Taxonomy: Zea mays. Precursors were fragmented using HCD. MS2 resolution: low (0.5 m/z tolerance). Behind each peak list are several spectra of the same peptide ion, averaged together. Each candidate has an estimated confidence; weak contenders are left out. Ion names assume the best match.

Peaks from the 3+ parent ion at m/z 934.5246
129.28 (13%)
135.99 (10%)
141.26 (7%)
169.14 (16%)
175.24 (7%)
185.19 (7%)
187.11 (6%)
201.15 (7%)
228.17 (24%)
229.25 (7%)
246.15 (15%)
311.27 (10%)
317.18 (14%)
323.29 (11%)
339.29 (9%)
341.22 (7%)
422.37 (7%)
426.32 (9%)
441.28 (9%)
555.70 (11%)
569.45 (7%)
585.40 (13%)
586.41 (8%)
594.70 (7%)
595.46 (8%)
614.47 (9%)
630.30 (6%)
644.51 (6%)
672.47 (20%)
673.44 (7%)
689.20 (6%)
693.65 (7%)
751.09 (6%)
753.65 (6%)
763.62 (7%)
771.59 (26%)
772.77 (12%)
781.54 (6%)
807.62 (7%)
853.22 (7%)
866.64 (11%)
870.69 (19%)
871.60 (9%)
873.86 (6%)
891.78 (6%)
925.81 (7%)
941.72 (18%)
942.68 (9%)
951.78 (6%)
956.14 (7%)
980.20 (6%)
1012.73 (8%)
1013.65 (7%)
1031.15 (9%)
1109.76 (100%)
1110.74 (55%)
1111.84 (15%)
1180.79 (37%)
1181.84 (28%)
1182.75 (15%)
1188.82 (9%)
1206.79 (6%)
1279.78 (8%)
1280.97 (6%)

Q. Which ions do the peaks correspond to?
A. y5 at 585.40, y6 at 672.47, y7 at 771.59, y8 at 870.69, y9 at 941.72, y10 at 1012.73, y11 at 1109.76, y11++ at 555.70, y12 at 1180.79, b3 at 246.15, b4 at 317.18, b7 at 614.47, b3-H2O at 228.17, b13 or y13 at 1279.78, y6 isotope at 673.44, y7 isotope at 772.77, y8 isotope at 871.60, y9 isotope at 942.68, y11 isotope at 1110.74, y12 isotope at 1181.84

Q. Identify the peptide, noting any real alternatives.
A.
1) SSAAPTVKPPM(ox)VPAATVAPAAVVSPVLTR | 99%

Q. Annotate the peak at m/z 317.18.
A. It is b4 at m/z 317.18: the first 4 residues (SSAA), charge 1+.